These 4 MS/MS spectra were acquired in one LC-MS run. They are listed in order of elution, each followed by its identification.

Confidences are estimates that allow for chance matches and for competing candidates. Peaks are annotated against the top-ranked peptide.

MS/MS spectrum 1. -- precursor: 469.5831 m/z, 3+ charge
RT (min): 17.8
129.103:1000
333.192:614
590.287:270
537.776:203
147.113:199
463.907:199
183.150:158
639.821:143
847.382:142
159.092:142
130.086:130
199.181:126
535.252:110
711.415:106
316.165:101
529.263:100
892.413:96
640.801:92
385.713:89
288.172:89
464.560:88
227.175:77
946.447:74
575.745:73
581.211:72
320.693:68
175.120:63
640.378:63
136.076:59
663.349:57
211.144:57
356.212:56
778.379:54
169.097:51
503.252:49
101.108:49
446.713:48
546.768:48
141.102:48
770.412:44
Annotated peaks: a_1 101.108, y_1-H2O 129.103, y_1-NH3 130.086, y_1 147.113, Imm-W 159.092, b_2-NH3 211.144, y_2-NH3 316.165, y_2 333.192, y_7^2 446.713, p-NH3^3 463.907, y_8^2 503.252, b_10-NH3^2 529.263, y_4 535.252, b_10^2 537.776, y_9^2 546.768, y_10^2 590.287, y_11^2 639.821, y_5 663.349, y_6 778.379, y_7 892.413
Match: KVSSINDKSDWK
Chance of being right: 0.99
Modified residues: none | Calculated monoisotopic mass: 1405.7201 Da | Error: +5.2 ppm | Backbone bonds with an ion: 10 of 11 | Source protein: Unconventional myosin-Ic (MYO1C, O00159)

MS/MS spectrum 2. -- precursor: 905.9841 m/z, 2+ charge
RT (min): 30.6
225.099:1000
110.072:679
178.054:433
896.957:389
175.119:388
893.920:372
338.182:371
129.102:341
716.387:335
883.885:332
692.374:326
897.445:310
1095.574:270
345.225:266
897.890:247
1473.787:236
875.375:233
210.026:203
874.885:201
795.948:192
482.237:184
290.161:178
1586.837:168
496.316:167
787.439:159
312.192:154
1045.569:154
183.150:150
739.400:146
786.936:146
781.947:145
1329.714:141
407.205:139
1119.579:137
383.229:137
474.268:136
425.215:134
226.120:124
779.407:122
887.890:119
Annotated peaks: Imm-H 110.072, b_2 225.099, PLT internal 312.192, b_3 338.182, PLTA internal 383.229, b_4-H2O 407.205, b_4 425.215, b_5 482.237, PLTAL internal 496.316, b_7 692.374, y_7 716.387, b_15^2 739.400, b_8 779.407, b_16-H2O^2 786.936, b_16-NH3^2 787.439, b_16^2 795.948, b_11 1095.574, y_11 1119.579, y_13 1329.714, y_15 1473.787
Match: HSISGPISTSKPLTALSD
Chance of being right: 0.99
Modified residues: none | Calculated monoisotopic mass: 1809.9472 Da | Error: +3.5 ppm | Backbone bonds with an ion: 9 of 17 | Source protein: Cytospin-A (SPECC1L, Q69YQ0)

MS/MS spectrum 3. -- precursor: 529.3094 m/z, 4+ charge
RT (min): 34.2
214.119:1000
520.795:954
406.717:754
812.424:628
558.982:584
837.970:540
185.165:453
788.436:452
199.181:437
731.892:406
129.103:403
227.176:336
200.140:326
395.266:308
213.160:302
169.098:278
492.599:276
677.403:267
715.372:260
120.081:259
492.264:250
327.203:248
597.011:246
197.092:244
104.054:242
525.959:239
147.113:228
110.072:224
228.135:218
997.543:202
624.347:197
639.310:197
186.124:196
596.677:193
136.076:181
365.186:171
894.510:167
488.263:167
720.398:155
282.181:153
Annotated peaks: Imm-H 110.072, IV-CO internal 185.165, a_2 186.124, b_2-NH3 197.092, LI-CO internal 199.181, NL-CO internal 200.140, IV internal 213.160, b_2 214.119, LI internal 227.176, NL internal 228.135, b_3 327.203, y_7^2 406.717, y_13^3 488.263, y_14^3 525.959, y_15^3 558.982, y_16^3 596.677, y_16^3 iso1 597.011, y_11^2 624.347, y_6 715.372, y_13^2 731.892, y_14^2 788.436, y_7 812.424, y_15^2 837.970, y_16^2 894.510, y_9 997.543
Match: VNLIVLSQHLGKPPEVTNR
Chance of being right: 0.99
Modified residues: none | Calculated monoisotopic mass: 2113.2008 Da | Error: +3.6 ppm | Backbone bonds with an ion: 9 of 18 | Source protein: Coatomer subunit epsilon (COPE, O14579)

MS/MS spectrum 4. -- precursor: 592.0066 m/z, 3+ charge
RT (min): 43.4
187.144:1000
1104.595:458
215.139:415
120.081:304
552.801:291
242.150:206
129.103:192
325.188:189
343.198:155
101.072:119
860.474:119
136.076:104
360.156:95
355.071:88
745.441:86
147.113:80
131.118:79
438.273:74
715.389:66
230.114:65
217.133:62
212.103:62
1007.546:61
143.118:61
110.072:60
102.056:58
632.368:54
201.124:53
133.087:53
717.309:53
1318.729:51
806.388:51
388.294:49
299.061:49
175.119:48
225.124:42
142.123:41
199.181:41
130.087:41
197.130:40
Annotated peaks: Imm-Q 101.072, Imm-E 102.056, Imm-F 120.081, y_1-H2O 129.103, y_1-NH3 130.087, y_1 147.113, a_2 187.144, b_2-H2O 197.130, QT-H2O internal 212.103, b_2 215.139, QT internal 230.114, LQ internal 242.150, LQT-H2O internal 325.188, LQT internal 343.198, PFD internal 360.156, y_3 388.294, b_4-H2O 438.273, y_9^2 552.801, y_5 632.368, y_12-NH3^2 715.389, PFDIED internal 717.309, y_6 745.441, y_7 860.474, y_8 1007.546, y_9 1104.595, y_11 1318.729
Match: TLLQTIPFDIEDLKK
Chance of being right: 0.95
Modified residues: none | Calculated monoisotopic mass: 1772.9924 Da | Error: +3.1 ppm | Backbone bonds with an ion: 9 of 14 | Source protein: Protein ecdysoneless homolog (ECD, O95905)

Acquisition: In terms of species, the sample is from Homo sapiens. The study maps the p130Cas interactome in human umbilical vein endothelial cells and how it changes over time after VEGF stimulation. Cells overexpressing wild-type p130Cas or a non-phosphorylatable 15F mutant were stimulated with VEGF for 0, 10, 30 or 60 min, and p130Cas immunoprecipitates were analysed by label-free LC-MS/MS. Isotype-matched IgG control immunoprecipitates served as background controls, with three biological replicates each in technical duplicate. Sample conditions: strain: HUVEC; material: endothelial cell lysate immunoprecipitate; treatment: VEGF; time: 60 min; method: nanoLC-MS/MS Q Exactive, label-free DDA. Method used for fragmentation: HCD.